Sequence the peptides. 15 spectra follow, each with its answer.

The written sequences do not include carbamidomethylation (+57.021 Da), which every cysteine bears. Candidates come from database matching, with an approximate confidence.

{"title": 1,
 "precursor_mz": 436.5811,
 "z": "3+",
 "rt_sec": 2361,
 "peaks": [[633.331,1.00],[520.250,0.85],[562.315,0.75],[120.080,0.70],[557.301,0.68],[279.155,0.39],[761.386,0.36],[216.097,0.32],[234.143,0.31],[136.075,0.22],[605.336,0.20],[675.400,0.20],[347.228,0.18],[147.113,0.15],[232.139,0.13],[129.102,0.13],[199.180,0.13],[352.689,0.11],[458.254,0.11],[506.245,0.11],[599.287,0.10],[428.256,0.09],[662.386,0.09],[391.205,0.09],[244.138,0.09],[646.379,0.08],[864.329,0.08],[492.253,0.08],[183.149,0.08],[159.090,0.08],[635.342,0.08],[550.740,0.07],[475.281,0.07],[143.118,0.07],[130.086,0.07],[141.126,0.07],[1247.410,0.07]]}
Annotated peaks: {"y1": 147.113, "y2": 234.143, "y3": 347.228, "y4": 475.281, "y5": 562.315, "y6": 675.400, "b2": 244.138, "b3": 391.205, "b4": 520.250, "b5": 633.331, "y1-H2O": 129.102, "y1-NH3": 130.086, "y4-NH3": 458.254, "a4": 492.253, "a5": 605.336, "internal SQ": 216.097, "imm(F)": 120.080}
Peptide: SRFELISQLSK
Reliability: 99%
Other contenders: none found

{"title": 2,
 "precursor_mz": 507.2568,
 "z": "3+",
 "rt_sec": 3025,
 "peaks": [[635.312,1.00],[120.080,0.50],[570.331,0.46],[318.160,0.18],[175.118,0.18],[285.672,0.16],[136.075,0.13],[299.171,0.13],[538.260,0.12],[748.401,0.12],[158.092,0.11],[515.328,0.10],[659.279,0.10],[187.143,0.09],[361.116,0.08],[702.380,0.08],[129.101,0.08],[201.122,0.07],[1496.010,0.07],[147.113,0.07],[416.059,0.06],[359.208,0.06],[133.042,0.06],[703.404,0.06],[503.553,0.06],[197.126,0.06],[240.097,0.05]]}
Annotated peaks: {"y1": 175.118, "y4": 538.260, "y5": 635.312, "y5^2": 318.160, "y6": 748.401, "b3": 299.171, "b6": 659.279, "a2": 158.092, "internal AEC": 361.116, "imm(F)": 120.080, "imm(C(cam))": 133.042}
Peptide: NALAECILPSFER
Reliability: 99%
Other contenders: none found

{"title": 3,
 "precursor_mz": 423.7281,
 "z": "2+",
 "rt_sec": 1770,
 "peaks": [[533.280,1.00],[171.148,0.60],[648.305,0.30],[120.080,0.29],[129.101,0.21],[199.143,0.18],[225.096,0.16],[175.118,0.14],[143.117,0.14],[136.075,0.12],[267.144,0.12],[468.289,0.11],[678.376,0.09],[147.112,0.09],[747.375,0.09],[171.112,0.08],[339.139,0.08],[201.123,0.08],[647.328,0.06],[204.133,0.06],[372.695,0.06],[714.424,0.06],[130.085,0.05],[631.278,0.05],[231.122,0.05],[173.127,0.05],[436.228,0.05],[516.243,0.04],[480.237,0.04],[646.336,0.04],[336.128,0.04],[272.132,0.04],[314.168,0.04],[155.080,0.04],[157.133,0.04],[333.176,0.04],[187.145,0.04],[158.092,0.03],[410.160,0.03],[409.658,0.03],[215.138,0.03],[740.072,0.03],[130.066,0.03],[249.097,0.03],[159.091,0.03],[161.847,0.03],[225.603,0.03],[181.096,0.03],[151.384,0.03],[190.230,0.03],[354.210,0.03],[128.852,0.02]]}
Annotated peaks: {"y1": 175.118, "y3": 436.228, "y4": 533.280, "y4^2": 267.144, "y5": 648.305, "y6": 747.375, "b2": 199.143, "b3": 314.168, "y1-NH3": 158.092, "y2-NH3": 272.132, "y5-NH3": 631.278, "a2": 171.148, "imm(F)": 120.080}
Peptide: VVDPFNR
Reliability: 98%
Other contenders: none found

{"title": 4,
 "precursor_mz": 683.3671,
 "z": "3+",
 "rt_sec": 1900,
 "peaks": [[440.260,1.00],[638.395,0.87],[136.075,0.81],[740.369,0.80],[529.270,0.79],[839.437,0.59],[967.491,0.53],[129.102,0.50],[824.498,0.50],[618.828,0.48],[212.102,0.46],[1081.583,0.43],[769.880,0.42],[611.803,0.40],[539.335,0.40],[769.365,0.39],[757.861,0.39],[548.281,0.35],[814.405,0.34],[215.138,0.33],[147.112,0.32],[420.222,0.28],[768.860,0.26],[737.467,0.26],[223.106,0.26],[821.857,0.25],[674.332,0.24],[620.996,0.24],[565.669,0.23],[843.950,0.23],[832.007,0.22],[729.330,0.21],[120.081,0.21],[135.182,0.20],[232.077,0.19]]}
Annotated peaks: {"y4": 440.260, "y5": 539.335, "y6": 638.395, "y7": 737.467, "y8": 824.498, "b5": 529.270, "b7": 740.369, "b8": 839.437, "b8^2": 420.222, "b9": 967.491, "b10^2": 548.281, "internal PN": 212.102}
Peptide: SRDVAPNVQQESVVVPAPR
Reliability: 99%
Other contenders: none found

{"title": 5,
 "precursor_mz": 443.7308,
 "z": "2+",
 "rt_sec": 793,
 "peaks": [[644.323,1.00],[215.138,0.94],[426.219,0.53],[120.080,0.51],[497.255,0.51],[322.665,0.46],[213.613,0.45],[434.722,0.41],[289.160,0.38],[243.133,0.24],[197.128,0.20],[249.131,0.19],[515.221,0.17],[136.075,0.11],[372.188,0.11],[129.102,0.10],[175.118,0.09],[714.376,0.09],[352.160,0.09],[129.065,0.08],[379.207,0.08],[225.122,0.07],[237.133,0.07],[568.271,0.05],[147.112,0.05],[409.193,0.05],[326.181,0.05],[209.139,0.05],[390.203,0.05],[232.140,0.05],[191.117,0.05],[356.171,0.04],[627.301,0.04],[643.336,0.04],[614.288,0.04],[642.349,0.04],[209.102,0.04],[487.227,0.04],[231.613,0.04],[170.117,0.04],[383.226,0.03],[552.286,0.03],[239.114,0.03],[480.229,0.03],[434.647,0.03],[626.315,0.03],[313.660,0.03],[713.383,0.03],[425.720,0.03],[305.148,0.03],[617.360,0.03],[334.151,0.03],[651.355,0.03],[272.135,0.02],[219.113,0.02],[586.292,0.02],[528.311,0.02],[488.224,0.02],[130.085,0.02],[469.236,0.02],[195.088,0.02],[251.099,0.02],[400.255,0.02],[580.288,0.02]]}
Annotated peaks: {"y1": 175.118, "y2": 232.140, "y3": 289.160, "y4": 426.219, "y4^2": 213.613, "y5": 497.255, "y5^2": 249.131, "y6": 644.323, "y6^2": 322.665, "y7^2": 379.207, "b2": 243.133, "b3": 390.203, "y3-NH3": 272.135, "y4-NH3": 409.193, "y5-NH3": 480.229, "y6-NH3": 627.301, "b2-H2O": 225.122, "b3-H2O": 372.188, "b5-H2O": 580.288, "a2": 215.138, "parent-H2O^2": 434.722, "internal FA-CO": 191.117, "internal HG": 195.088, "internal AH": 209.102, "internal FA": 219.113, "internal FAH": 356.171, "imm(F)": 120.080}
Peptide: EIFAHGGR
Reliability: 99%
Other contenders: none found

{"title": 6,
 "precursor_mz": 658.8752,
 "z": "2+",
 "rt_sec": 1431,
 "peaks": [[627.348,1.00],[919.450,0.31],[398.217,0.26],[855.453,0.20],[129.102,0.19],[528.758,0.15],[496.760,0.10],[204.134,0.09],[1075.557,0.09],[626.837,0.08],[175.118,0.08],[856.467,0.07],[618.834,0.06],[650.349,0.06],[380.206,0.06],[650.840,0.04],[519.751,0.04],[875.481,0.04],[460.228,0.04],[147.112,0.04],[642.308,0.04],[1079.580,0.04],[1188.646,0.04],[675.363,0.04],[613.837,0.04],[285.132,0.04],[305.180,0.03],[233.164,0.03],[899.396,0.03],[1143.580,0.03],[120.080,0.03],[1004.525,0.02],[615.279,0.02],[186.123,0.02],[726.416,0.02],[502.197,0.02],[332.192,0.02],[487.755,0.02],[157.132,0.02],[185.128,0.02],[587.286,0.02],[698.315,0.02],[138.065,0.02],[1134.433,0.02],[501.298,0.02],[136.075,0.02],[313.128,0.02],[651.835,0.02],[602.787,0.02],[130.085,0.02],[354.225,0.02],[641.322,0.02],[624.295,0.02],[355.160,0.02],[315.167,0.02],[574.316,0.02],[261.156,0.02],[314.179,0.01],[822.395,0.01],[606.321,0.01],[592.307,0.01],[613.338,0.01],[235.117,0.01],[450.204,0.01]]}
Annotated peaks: {"y1": 147.112, "y2": 204.134, "y3": 332.192, "y5": 574.316, "y6": 675.363, "y8": 875.481, "y9": 1004.525, "y10": 1075.557, "y11": 1188.646, "y1-H2O": 129.102, "y1-NH3": 130.085, "y2-H2O": 186.123, "y3-H2O": 314.179, "y3-NH3": 315.167, "parent-NH3^2": 650.349}
Peptide: KLAESITIEQGK
Reliability: 90%
Other contenders: none found

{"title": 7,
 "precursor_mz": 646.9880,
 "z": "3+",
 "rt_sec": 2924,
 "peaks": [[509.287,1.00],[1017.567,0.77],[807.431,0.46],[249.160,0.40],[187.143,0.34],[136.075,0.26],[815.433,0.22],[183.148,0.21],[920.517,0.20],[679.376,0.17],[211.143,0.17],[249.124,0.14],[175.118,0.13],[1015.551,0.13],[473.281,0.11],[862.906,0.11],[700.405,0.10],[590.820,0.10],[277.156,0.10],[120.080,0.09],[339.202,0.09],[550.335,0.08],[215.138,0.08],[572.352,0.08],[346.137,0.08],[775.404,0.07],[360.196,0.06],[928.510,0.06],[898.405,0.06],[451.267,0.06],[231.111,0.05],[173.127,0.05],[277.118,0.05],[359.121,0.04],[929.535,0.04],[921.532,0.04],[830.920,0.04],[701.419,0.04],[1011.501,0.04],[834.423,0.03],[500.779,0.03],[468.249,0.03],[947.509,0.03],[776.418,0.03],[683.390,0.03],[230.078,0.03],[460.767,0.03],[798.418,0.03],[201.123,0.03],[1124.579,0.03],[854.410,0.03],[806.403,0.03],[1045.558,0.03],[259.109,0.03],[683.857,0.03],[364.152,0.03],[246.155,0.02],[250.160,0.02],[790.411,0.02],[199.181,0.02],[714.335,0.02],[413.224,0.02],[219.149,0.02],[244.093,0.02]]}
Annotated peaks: {"y1": 175.118, "y7": 898.405, "y8": 1011.501, "y9": 1124.579, "y11^2": 683.857, "y14^2": 862.906, "b2": 215.138, "y14-NH3^2": 854.410, "a2": 187.143, "imm(F)": 120.080}
Peptide: TLNDELELIEGM[+15.9949]KFDR
Reliability: 90%
Other contenders: none found

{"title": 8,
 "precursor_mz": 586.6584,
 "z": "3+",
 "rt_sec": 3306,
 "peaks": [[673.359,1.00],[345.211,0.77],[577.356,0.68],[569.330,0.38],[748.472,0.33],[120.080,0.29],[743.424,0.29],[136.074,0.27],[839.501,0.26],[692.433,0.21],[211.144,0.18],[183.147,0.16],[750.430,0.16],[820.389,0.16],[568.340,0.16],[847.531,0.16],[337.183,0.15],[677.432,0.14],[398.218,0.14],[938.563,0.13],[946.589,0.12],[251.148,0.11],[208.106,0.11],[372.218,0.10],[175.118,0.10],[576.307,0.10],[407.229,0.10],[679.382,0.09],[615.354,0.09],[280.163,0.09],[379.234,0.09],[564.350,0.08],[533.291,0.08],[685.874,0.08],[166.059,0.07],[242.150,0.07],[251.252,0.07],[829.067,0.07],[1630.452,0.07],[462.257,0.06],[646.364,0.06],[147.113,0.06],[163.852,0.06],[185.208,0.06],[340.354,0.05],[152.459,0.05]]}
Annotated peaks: {"y1": 175.118, "y4": 462.257, "y5": 576.307, "y6": 673.359, "y6^2": 337.183, "y7": 820.389, "b2": 211.144, "b7": 692.433, "b8": 839.501, "b9": 938.563, "a2": 183.147, "internal PIPA": 379.234, "imm(F)": 120.080}
Peptide: LPIPATVFVM[+15.9949]PNSSIR
Reliability: 90%
Other contenders: none found

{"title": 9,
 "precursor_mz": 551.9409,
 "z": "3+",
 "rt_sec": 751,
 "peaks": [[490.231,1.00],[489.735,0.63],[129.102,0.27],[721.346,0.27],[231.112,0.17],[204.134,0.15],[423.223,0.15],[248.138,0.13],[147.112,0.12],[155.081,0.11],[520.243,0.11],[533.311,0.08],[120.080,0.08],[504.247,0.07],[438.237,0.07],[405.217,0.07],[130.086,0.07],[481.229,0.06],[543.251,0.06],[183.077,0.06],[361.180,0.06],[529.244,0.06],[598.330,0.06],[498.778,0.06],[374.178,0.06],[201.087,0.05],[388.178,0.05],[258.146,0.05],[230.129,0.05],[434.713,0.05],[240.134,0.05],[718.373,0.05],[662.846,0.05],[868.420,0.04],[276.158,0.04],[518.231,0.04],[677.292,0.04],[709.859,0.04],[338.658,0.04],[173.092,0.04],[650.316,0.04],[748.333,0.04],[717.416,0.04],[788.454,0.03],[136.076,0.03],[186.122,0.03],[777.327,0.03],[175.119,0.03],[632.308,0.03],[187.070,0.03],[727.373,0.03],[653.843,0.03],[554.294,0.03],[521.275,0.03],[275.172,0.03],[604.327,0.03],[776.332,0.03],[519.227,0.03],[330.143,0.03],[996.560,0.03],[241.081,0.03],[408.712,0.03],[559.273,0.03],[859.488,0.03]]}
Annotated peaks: {"y1": 147.112, "y5": 604.327, "y6": 717.416, "y7": 788.454, "y8": 859.488, "y9": 996.560, "y9^2": 498.778, "y11^2": 598.330, "y12^2": 662.846, "y13^2": 727.373, "b2": 201.087, "y1-H2O": 129.102, "y1-NH3": 130.086, "y10-NH3^2": 554.294, "y12-H2O^2": 653.843, "y13-H2O^2": 718.373, "b2-H2O": 183.077, "b7-H2O": 777.327, "a2": 173.092}
Peptide: EAEEAQHAALEEAKK
Reliability: 99%
Other contenders: none found

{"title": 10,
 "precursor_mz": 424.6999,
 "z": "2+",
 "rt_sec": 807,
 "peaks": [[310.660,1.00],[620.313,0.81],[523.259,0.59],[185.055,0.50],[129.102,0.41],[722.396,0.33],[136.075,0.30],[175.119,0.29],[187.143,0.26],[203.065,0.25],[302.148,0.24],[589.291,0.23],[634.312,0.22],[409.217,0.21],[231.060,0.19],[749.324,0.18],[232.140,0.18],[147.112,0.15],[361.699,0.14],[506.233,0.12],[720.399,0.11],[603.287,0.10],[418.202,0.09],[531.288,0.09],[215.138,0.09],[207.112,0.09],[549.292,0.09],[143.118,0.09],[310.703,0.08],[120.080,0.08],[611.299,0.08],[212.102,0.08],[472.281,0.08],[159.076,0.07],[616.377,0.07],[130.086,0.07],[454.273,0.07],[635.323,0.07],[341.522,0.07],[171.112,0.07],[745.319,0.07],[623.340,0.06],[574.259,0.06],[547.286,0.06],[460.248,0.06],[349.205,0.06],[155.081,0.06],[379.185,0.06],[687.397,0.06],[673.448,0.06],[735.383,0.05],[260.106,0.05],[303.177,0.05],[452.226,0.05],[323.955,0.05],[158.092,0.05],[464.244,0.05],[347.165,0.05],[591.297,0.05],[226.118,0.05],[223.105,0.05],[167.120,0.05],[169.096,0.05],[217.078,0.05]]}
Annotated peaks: {"y1": 175.119, "y2": 232.140, "y3": 347.165, "y4": 460.248, "y5": 589.291, "y6": 749.324, "b2": 260.106, "y1-NH3": 158.092}
Peptide: VCELDGR
Reliability: 90%
Other contenders: none found

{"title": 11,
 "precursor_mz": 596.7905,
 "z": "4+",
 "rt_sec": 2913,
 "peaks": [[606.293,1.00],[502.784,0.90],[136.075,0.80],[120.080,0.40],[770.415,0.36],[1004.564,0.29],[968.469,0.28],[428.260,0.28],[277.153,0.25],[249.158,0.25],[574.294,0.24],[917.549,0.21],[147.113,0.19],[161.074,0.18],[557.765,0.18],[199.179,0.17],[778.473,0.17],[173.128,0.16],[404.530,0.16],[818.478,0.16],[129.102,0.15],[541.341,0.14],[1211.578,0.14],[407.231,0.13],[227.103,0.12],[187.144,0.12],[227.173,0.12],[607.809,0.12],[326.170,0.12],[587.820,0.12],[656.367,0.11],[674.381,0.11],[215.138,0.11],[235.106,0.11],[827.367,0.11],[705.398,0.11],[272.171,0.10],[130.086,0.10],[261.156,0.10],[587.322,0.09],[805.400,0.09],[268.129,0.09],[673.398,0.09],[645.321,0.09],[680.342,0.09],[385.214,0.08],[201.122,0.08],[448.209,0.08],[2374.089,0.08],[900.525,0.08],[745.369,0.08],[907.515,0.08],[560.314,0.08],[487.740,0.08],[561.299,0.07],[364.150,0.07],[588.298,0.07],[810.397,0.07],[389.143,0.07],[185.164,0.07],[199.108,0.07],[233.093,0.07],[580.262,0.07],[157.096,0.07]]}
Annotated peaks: {"y1": 147.113, "y3": 385.214, "y6": 680.342, "y10^2": 557.765, "y11": 1211.578, "y11^2": 606.293, "y11^3": 404.530, "b2": 215.138, "b7": 810.397, "y1-H2O": 129.102, "y1-NH3": 130.086, "y11-CH4SO^2": 574.294, "b6-H2O": 645.321, "a2": 187.144, "internal TDF": 364.150, "imm(F)": 120.080, "imm(Y)": 136.075}
Peptide: ITDFVSFYSLPSTVM[+15.9949]GHTTHK
Reliability: 90%
Other contenders: none found

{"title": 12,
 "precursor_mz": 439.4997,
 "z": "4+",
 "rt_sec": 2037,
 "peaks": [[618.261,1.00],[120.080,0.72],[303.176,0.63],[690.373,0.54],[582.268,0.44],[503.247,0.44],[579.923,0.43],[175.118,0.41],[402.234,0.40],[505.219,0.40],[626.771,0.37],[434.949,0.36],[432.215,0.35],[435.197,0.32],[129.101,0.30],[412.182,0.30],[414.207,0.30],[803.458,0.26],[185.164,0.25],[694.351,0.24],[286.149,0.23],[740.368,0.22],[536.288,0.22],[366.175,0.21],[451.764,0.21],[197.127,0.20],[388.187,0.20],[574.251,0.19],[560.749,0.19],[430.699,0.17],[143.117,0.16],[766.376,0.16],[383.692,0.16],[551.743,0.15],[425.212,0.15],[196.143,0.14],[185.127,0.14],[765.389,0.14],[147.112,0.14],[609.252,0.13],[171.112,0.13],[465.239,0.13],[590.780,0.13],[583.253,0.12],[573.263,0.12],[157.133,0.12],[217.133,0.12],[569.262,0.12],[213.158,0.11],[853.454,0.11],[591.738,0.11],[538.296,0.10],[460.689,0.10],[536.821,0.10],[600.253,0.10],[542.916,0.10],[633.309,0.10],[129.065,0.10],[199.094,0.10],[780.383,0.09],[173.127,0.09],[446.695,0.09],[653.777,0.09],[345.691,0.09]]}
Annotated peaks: {"y1": 147.112, "y6": 690.373, "y6^2": 345.691, "y7": 803.458, "y7^2": 402.234, "y8^2": 451.764, "y10^2": 536.821, "b3": 366.175, "b4": 465.239, "b5": 536.288, "b7": 740.368, "b8": 853.454, "y1-H2O": 129.101, "imm(F)": 120.080}
Peptide: VEHVAFGLVLGDDKKK
Reliability: 99%
Other contenders: none found

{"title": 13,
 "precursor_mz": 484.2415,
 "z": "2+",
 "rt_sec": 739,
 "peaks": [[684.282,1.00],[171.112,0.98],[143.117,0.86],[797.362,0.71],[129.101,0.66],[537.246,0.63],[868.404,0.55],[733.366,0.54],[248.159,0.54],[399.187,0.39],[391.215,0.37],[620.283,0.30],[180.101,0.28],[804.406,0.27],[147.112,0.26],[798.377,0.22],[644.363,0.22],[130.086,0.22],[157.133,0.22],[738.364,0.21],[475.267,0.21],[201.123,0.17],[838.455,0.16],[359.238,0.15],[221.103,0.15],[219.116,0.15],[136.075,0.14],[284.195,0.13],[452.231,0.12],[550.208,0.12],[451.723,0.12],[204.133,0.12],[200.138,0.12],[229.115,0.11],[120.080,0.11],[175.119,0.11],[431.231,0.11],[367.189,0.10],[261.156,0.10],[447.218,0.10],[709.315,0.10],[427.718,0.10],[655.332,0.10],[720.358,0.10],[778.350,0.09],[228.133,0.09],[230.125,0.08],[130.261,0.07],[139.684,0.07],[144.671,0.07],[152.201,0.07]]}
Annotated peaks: {"y1": 147.112, "y2": 248.159, "y5": 537.246, "y6": 684.282, "y7": 797.362, "y7^2": 399.187, "y8": 868.404, "b2": 171.112, "b3": 284.195, "b4": 431.231, "y1-H2O": 129.101, "y1-NH3": 130.086, "y6-CH4SO": 620.283, "y7-CH4SO": 733.366, "y7-CH4SO^2": 367.189, "y8-CH4SO": 804.406, "a2": 143.117}
Peptide: VALM[+15.9949]SSDTK
Reliability: 99%
Other contenders: none found

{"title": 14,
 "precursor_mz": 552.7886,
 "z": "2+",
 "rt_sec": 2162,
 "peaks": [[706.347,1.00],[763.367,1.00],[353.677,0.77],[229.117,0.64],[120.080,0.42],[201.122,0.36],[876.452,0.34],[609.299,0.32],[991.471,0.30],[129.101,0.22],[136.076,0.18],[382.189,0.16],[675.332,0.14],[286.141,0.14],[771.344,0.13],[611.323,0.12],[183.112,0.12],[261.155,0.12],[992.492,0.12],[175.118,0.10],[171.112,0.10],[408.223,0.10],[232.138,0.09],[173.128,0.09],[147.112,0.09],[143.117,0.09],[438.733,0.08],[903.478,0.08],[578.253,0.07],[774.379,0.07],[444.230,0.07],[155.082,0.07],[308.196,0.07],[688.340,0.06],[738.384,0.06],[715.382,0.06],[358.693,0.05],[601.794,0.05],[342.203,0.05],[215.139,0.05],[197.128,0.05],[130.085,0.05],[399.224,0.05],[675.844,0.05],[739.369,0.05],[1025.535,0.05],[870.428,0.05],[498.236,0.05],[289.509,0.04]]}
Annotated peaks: {"y1": 147.112, "y3": 261.155, "y4": 408.223, "y7": 609.299, "y8": 706.347, "y8^2": 353.677, "y9": 763.367, "y9^2": 382.189, "y10": 876.452, "y10^2": 438.733, "y11": 991.471, "b2": 229.117, "b3": 342.203, "b4": 399.224, "y1-H2O": 129.101, "y1-NH3": 130.085, "y8-H2O": 688.340, "a2": 201.122, "internal LG-CO": 143.117, "internal GP": 155.082, "internal LG": 171.112, "internal DLG": 286.141, "imm(F)": 120.080}
Peptide: LDLGPGGSFGGK
Reliability: 99%
Other contenders: none found

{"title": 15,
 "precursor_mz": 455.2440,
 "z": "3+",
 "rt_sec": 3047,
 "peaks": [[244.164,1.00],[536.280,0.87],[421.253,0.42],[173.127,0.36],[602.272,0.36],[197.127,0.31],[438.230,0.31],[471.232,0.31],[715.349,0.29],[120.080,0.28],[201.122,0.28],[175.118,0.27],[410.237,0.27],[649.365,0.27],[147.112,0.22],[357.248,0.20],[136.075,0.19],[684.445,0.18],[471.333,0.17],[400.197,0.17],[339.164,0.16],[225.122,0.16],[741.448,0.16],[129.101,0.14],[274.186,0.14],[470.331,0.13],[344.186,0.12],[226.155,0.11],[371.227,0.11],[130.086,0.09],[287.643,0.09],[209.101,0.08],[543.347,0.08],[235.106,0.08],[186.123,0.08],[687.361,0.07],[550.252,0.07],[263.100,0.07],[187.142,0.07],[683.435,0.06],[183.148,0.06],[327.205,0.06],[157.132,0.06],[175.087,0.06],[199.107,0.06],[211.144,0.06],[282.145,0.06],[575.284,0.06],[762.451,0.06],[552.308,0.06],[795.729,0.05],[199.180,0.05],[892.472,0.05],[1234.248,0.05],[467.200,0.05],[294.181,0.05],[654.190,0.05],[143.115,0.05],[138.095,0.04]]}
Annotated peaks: {"y1": 175.118, "y2": 274.186, "y3": 421.253, "y4": 536.280, "y5": 649.365, "y6": 762.451, "b3": 400.197, "b4": 471.232, "b5": 602.272, "b6": 715.349, "a6": 687.361, "imm(F)": 120.080, "imm(Y)": 136.075}
Peptide: YVHAMLLDFVR
Reliability: 99%
Other contenders: none found

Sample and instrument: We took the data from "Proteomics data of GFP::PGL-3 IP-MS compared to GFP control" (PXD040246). The sample comes from Caenorhabditis elegans. Immunoprecipitation-mass spectrometry was used to identify protein components of PGL granules in heat-stressed Caenorhabditis elegans embryos. GFP::PGL-3 was pulled down with GFP-Trap beads from extracts of embryos grown at 26 °C and compared with a GFP-only control pull-down. The sample: material: embryos; treatment: heat stress (26 °C); extract: GFP-Trap immunoprecipitation. Proteins were digested with trypsin. Instrument: Orbitrap Exploris 480 (fragmentation by HCD).